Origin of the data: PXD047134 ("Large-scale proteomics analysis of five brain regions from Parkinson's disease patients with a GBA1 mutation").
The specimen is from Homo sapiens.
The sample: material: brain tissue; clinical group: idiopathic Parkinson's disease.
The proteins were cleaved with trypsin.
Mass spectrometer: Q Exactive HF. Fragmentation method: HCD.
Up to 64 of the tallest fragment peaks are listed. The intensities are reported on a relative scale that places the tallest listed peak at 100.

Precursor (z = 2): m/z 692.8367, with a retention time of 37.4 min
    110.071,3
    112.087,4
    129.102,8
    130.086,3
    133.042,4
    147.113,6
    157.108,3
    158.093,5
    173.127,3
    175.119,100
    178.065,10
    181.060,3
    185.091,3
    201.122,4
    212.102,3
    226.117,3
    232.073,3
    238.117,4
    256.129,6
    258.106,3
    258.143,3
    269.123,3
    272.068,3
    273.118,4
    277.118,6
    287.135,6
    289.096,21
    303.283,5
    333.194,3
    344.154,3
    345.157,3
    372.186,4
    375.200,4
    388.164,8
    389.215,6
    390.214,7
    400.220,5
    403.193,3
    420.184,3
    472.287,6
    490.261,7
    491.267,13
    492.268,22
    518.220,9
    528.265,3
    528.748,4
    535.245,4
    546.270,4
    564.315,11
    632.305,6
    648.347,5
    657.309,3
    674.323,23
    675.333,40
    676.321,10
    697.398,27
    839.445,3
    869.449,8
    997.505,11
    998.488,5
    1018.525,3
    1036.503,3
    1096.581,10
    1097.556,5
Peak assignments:
175.119 → y1
472.287 → y4
697.398 → y6
869.449 → y8
997.505 → y9
1096.581 → y10
289.096 → b2
388.164 → b3
157.108 → y1-H2O
158.093 → y1-NH3
272.068 → b2-NH3
133.042 → a1
112.087 → imm. R-NH3
Peptide call: C[Carbamidomethyl]QVQGDPQPTVR
Chance of being right: 0.99
Modifications: carbamidomethylation on C1
Calculated mass: 1383.6565 Da
Precursor mass error: +1.7 ppm
Backbone bonds with an ion: 6 of 11
Protein: Roundabout homolog 2 (ROBO2, Q9HCK4)
Residues: 246-257
Taxon: Homo sapiens
Order not fixed by the main ion series: C1-Q2, G5-D6, P7-Q8, P9-V11